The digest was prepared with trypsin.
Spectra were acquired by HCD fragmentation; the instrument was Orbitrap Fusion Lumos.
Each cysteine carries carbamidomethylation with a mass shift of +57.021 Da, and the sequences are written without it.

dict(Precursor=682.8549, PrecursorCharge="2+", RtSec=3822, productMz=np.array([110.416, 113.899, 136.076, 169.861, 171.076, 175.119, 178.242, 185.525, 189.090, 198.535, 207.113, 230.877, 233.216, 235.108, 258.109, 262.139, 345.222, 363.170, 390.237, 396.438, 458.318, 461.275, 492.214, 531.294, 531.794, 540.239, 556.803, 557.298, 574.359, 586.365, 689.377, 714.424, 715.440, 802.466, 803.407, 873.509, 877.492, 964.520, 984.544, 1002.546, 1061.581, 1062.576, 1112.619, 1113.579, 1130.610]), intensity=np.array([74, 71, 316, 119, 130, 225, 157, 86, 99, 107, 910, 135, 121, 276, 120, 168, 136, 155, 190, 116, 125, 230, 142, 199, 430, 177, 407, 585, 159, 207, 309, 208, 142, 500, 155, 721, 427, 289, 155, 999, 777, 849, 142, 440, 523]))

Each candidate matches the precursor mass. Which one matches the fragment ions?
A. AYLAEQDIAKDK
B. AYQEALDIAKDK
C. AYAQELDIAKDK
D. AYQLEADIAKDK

Choice B, AYQEALDIAKDK.

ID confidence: very strong
Interpreted peaks:
262.139: y2 +DK
390.237: y3 +K
461.275: y4 +A
574.359: y5 +I
689.377: y6 +D
802.466: y7 +L
873.509: y8 +A
1002.546: y9 +E
1130.610: y10 +Q
235.108: b2 +AY
363.170: b3 +Q
492.214: b4 +E
984.544: y9-H2O
1113.579: y10-NH3
556.803: y10-H2O^2
557.298: y10-NH3^2
207.113: a2
258.109: internal-QE
136.076: imm(Y)